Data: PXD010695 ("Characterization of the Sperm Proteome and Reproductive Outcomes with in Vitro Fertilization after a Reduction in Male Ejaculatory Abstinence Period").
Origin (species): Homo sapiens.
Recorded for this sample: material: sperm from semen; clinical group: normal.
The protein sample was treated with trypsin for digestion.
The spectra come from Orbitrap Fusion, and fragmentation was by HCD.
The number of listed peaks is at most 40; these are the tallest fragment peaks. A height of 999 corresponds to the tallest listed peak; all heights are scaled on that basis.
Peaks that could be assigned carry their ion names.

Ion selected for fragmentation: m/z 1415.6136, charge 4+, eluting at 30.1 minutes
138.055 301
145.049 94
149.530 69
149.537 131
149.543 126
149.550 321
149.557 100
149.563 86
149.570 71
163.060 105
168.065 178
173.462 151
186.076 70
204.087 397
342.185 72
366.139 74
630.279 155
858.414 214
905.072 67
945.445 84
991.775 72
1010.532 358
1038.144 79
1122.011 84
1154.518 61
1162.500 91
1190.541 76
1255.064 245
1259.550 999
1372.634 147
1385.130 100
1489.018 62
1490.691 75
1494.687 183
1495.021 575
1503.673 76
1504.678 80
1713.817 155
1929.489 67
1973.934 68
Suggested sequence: unknown